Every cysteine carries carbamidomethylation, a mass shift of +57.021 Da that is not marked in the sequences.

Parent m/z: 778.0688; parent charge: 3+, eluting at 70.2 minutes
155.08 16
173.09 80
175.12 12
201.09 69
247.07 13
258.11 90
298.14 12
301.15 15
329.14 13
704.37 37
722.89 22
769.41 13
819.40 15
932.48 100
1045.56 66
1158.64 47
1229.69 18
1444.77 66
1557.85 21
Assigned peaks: 173.09 a2, 201.09 b2, 247.07 int MD, 258.11 b3, 329.14 b4, 704.37 y6, 722.89 y13^2, 819.40 y7, 932.48 y8, 1045.56 y9, 1158.64 y10, 1229.69 y11, 1444.77 y13, 1557.85 y14
Shortlist:
  AEGAMDTVITNALILDHSGIYK, near certain
Modified residues: none; Elemental formula: C102H166N26O34S; Monoisotopic mass: 2331.1780 Da; Matched intensity: 91%; Bond coverage: 11 of 21; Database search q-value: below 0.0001; Protein match: Urease subunit alpha 1 (ureC1, Q93T81); Position in protein: 64-85; Measured neutral mass: 2331.185 Da

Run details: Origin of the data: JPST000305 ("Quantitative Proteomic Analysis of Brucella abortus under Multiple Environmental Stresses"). Organism of origin: Brucella abortus. Conditions of this sample: strain: 104-M; material: cells. Enzyme used for proteolysis: trypsin. Spectrometer: Q Exactive.